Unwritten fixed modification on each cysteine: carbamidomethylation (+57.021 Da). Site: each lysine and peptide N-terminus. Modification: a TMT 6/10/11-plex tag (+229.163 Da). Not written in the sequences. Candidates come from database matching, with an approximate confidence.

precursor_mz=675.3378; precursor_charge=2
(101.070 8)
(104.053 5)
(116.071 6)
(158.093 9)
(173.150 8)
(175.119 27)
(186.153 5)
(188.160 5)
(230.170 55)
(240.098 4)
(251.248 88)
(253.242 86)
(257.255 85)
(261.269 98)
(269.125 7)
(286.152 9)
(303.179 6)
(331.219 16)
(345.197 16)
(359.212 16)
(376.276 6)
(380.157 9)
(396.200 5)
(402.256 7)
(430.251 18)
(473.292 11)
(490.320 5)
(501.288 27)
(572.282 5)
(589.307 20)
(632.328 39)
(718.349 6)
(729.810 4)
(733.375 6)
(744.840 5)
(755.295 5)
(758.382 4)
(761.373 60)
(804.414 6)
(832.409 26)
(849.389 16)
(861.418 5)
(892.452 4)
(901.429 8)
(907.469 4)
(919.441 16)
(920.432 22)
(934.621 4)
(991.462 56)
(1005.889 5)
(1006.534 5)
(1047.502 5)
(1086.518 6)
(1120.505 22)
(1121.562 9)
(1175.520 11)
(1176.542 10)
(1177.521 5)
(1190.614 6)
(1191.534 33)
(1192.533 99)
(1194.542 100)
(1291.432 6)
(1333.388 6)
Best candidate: EAAMEASQQR [confident]
PTMs: only the fixed ones | Monoisotopic mass: 1348.6608 Da | Matched intensity: 39% | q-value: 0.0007 | Species: Mytilus galloprovincialis | Neutral mass: 1348.661 Da | Residues the ladder does not order: none
Explained peaks: 101.070 [Q immonium], 104.053 [M immonium], 158.093 [y1-NH3], 175.119 [y1], 230.170 [tag ion], 286.152 [y2-NH3], 303.179 [y2], 331.219 [a1], 359.212 [b1], 402.256 [a2], 430.251 [b2], 473.292 [a3], 501.288 [b3], 572.282 [y5-NH3], 589.307 [y5], 632.328 [b4], 718.349 [y6], 733.375 [a5], 761.373 [b5], 804.414 [a6], 832.409 [b6], 849.389 [y7], 901.429 [b7-H2O], 919.441 [b7], 920.432 [y8], 991.462 [y9], 1047.502 [b8]

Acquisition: Taxonomy: Mytilus galloprovincialis. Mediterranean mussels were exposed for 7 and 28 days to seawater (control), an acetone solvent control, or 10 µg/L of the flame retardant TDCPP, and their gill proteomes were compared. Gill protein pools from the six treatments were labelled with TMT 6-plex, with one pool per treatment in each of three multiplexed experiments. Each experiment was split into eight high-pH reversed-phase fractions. The sample: run type: fraction series; material: gills; mixed conditions: control, solvent control (acetone) and TDCPP 10 µg/L at 7 and 28 days; extract: high pH reversed-phase peptide fraction; fraction: fraction 1. The digesting enzyme was trypsin. The data come from LTQ Orbitrap Elite.